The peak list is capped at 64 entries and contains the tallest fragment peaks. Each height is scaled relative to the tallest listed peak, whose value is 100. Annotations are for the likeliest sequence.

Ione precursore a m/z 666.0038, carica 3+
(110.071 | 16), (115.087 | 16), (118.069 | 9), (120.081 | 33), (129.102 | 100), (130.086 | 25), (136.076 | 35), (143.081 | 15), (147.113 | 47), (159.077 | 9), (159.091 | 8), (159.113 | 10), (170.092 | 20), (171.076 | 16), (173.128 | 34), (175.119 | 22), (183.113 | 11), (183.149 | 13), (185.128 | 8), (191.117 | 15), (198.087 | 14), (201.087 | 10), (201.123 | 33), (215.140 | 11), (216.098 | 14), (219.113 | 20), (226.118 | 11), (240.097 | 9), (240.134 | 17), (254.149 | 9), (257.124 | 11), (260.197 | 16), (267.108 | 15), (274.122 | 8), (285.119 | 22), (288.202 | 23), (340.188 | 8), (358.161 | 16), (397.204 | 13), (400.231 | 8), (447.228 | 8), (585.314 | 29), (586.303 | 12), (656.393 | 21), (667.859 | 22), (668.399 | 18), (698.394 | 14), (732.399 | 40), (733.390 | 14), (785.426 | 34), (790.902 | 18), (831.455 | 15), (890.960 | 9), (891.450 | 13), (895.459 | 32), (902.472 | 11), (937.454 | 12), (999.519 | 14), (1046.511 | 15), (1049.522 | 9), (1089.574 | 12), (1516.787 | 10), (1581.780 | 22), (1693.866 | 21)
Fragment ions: 147.113 -> y1, 260.197 -> y2, 732.399 -> y6, 895.459 -> y7, 790.902 -> y13²⁺, 1693.866 -> y14, 890.960 -> y15²⁺, 216.098 -> b3, 129.102 -> y1-H2O, 130.086 -> y1-NH3, 668.399 -> y6-CH4SO, 1516.787 -> y13-CH4SO, 198.087 -> b3-H2O, 285.119 -> b4-H2O, 358.161 -> internal IED, 136.076 -> imm(Y)
Plausible peptides:
* GGTSIEDLAEKYPDM(ox)IIK (90%)
Molecular formula: C87H142N20O31S; Precursor mass error: +1.3 ppm; Matched intensity: 37%; Backbone bonds with an ion: 7 of 17; Order not shown by the fragments: G1-T3, E6-K11, P13-I16

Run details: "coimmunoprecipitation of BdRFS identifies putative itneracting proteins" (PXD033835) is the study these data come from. Organism: Brachypodium distachyon. The study looks for proteins that interact with the Brachypodium distachyon Regulator of Stress and Flowering protein (BdRFS) in healthy leaf tissue. An N-terminally His-SUMO-tagged BdRFS, truncated by its first 45 residues to make it soluble, was used as bait for co-immunoprecipitation, and the eluted proteins were identified by LC-MS/MS. Experimental condition: material: leaf; health: healthy; extract: co-immunoprecipitation eluate, in-gel trypsin digest. The proteins underwent trypsin digestion. Spectra from Q Exactive HF. The peak lists were processed by MaxQuant, which moves fragments of known charge to their 1+ m/z.